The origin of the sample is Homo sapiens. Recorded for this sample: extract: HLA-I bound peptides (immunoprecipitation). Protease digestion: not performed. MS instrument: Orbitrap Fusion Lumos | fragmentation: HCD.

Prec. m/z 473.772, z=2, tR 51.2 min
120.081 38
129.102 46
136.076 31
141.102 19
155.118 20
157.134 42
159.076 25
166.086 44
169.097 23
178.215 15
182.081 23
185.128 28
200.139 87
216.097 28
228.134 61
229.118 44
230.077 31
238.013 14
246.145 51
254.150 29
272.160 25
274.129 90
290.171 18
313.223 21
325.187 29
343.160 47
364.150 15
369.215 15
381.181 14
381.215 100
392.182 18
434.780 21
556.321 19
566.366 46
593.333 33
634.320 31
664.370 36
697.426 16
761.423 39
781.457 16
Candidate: KLAPGVSQF
Confidence: 90%
Lower-ranked matches: n/a
PTMs: none
Monoisotopic mass: 945.5284 Da
Matched intensity: 17%
Backbone bonds with an ion: 3 of 8
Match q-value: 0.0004
Measured neutral mass: 945.529 Da
What each peak is:
120.081 38 immonium F
129.102 46 unknown
136.076 31 unknown
141.102 19 unknown
155.118 20 unknown
157.134 42 unknown
159.076 25 unknown
166.086 44 y1
169.097 23 unknown
178.215 15 unknown
182.081 23 unknown
185.128 28 unknown
200.139 87 unknown
216.097 28 unknown
228.134 61 unknown
229.118 44 unknown
230.077 31 unknown
238.013 14 unknown
246.145 51 unknown
254.150 29 unknown
272.160 25 unknown
274.129 90 unknown
290.171 18 unknown
313.223 21 b3
325.187 29 unknown
343.160 47 unknown
364.150 15 y3-17
369.215 15 unknown
381.181 14 y3
381.215 100 unknown
392.182 18 unknown
434.780 21 unknown
556.321 19 unknown
566.366 46 b6
593.333 33 unknown
634.320 31 y6
664.370 36 unknown
697.426 16 unknown
761.423 39 unknown
781.457 16 b8